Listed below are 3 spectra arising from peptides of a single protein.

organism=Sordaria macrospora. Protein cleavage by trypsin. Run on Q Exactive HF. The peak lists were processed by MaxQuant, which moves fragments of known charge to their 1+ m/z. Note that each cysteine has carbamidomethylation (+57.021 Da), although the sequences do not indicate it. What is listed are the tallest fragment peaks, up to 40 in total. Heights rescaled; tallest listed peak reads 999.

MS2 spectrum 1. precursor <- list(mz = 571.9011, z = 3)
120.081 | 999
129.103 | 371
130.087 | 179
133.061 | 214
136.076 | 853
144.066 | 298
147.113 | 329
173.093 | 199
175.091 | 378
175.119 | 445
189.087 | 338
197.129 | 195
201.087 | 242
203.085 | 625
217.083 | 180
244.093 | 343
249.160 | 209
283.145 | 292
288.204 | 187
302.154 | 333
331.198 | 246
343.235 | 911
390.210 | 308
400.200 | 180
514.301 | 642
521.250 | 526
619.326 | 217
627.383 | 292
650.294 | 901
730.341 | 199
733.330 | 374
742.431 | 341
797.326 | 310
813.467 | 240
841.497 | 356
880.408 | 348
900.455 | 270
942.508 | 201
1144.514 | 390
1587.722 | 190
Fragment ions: {"immonium F": 120.08, "immonium Y": 136.08, "y(1)": 175.12, "a(2)": 189.09, "b(2)": 217.08, "y(3)": 390.21, "y(4)": 521.25, "y(5)": 650.29, "y(6)-CH4SO": 733.33, "y(6)": 797.33}
Candidate: DTNEFYFM[+15.9949]EMNTR (99%)

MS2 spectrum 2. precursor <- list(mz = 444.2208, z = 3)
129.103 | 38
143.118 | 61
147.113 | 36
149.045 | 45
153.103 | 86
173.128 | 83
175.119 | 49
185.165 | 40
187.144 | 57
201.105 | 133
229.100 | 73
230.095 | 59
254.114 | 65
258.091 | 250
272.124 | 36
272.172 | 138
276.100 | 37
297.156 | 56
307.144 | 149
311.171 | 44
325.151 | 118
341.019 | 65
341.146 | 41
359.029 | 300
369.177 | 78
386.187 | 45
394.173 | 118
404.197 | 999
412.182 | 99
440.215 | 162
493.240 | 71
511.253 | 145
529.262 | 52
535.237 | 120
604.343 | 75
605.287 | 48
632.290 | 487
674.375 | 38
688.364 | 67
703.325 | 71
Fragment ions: {"y(1)-H2O": 129.10, "y(1)": 147.11, "internal PM-CO": 201.11, "internal PM": 229.10, "internal PC-CO": 230.10, "b(3)-H2O": 254.11, "internal PC": 258.09, "b(3)": 272.12, "y(2)": 307.14, "b(4)-H2O": 325.15, "y(3)-H2O": 386.19, "y(3)": 404.20, "b(5)-H2O": 412.18, "b(6)-H2O": 511.25, "b(6)": 529.26, "y(4)": 535.24, "y(5)": 632.29, "y(6)": 703.33}
Candidate: EAAASVVAPMPCK (99%)

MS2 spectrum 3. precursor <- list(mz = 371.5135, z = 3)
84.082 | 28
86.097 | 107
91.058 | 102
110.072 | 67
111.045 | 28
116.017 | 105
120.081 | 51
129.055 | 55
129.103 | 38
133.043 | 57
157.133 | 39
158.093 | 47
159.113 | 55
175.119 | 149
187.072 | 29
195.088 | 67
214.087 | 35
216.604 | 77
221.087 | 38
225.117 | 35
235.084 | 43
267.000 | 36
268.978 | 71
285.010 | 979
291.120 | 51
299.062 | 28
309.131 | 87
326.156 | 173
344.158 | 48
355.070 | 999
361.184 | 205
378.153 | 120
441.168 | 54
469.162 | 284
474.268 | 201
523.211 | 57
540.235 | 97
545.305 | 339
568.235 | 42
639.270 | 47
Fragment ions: {"immonium L/I": 86.10, "immonium H": 110.07, "immonium C(cam)": 133.04, "y(1)-NH3": 158.09, "y(1)": 175.12, "b(2)": 195.09, "b(4)^2+": 235.08, "b(3)-H2O": 291.12, "b(3)": 309.13, "y(3)-NH3": 344.16, "y(3)": 361.18, "a(4)": 441.17, "b(4)": 469.16, "y(4)": 474.27, "a(5)": 540.24, "y(5)": 545.31, "b(5)": 568.24, "b(6)": 639.27}
Candidate: HGNCVALGER (99%)

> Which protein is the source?
Uncharacterized protein (SMACR_01282, A0A8S8ZXI4).

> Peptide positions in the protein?
HGNCVALGER (268-277), DTNEFYFMEMNTR (331-343), EAAASVVAPMPCK (666-678).

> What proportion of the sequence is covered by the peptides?
36 of 743 amino acid residues (5%).